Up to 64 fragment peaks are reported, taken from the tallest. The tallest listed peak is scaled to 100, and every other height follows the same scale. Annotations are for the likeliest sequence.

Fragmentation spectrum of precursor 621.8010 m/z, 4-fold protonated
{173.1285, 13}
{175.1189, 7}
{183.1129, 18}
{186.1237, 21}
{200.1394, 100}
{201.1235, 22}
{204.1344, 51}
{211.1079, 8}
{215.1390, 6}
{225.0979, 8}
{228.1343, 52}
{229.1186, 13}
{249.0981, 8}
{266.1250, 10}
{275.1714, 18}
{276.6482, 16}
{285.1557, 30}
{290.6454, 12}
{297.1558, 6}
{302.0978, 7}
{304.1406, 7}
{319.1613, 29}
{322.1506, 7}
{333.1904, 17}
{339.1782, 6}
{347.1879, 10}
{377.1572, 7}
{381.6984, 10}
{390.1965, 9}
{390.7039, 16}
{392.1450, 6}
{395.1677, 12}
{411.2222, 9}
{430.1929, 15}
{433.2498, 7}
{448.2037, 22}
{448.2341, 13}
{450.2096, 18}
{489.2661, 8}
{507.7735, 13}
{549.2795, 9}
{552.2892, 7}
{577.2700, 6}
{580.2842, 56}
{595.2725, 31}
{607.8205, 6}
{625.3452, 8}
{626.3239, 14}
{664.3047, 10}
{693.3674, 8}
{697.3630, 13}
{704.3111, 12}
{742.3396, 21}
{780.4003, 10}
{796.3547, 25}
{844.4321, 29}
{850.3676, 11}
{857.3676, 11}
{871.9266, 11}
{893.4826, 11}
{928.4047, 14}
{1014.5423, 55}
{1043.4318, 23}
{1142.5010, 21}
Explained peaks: y2 +GK at 204.1344; y3 +D at 319.1613; y4 +E at 448.2037; y5 +F at 595.2725; y6 +F at 742.3396; y7 +D at 857.3676; y8 +A at 928.4047; y9 +D at 1043.4318; y10 +V at 1142.5010; y12(2+) +HQ at 704.3111; y14(2+) +PS at 796.3547; b2 +GK at 186.1237; b5 +EQH at 580.2842; b5(2+) at 290.6454; b6 +I at 693.3674; b6(2+) at 347.1879; b7 +S at 780.4003; b7(2+) at 390.7039; b8 +I at 893.4826; b11(2+) +PSH at 607.8205; b12(3+) +Q at 448.2341; b16(2+) at 871.9266; y4-H2O at 430.1929; b3-H2O at 297.1558; b7-H2O(2+) at 381.6984; a5 at 552.2892; IS-CO internal at 173.1285; IS-H2O internal at 183.1129; IS internal at 201.1235; SH internal at 225.0979; QH internal at 266.1250; DAD internal at 302.0978; PSH-H2O internal at 304.1406; PSH internal at 322.1506; EQH-H2O internal at 377.1572; FED internal at 392.1450; EQH internal at 395.1677; PSHQ internal at 450.2096; PSHQV internal at 549.2795; PSHQVD internal at 664.3047
Best candidate: GKEQHISIPSHQVDADFFEDGK (0.99)
Modified residues: none
Intensity explained: 58%
Backbone bonds with an ion: 16 of 21
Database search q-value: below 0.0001
Source protein: Glutamine synthetase (glnA, B6EGQ9)
Protein positions: 27-48
Neutral mass: 2483.175 Da
Order not fixed by the main ion series: G1-K2, E3-H5, P9-S10, G21-K22
Probably mixed in: NIGIFAHVDAGK/2 at m/z 621.34, with b2 at 228.1343; y3 at 275.1714; b3 at 285.1557; y4 at 390.1965; y5 at 489.2661; y6 at 626.3239; y7 at 697.3630; y8 at 844.4321; y10 at 1014.5423

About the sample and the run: Source organism: Aliivibrio salmonicida LFI1238. Sample conditions: strain: LFI1238; medium: minimal medium with 1% beta-chitin as sole carbon source; time: mid-exponential phase. The enzyme used for digestion was trypsin. Instrument: Q Exactive (fragmentation by HCD).